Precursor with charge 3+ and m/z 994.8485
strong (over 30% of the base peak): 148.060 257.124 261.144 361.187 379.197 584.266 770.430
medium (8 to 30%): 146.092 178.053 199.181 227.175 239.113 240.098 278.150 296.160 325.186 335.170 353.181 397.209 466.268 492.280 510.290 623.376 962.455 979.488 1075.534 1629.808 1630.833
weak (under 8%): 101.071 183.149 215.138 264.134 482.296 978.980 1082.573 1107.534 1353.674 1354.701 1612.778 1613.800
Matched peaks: 148.06 y1 +E | 261.14 y2 +L | 770.43 y7 | 1353.67 y13 | 257.12 b2 +QQ | 1629.81 b16 | 1354.70 y27-H2O++ | 239.11 b2-H2O | 240.10 b2-NH3 | 1082.57 b10-NH3 | 101.07 a1 | 199.18 int IL-CO | 215.14 int TI | 227.18 int IL | 278.15 int PPT-H2O | 296.16 int PPT | 325.19 int PIN | 397.21 int PPTT | 510.29 int PPTTI | 584.27 int PINSGD | 623.38 int PPTTIL
First choice: QQPPGPRQPIAAETSAPINSGDPPTTILE
Confidence: low, 60%
Close rivals: n/a
Precursor neutral mass: 2981.524 Da

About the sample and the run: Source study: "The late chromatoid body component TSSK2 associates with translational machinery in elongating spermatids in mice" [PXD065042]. The specimen is from Mus musculus. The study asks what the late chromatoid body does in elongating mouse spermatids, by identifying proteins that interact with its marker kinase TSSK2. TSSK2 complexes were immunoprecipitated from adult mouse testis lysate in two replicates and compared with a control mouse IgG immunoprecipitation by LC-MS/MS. Conditions of this sample: strain: C57BL/6; material: testis lysate; treatment: anti-TSSK2 immunoprecipitation; extract: co-immunoprecipitation on Protein G beads. Digestion: trypsin. Acquired on Q Exactive HF with HCD.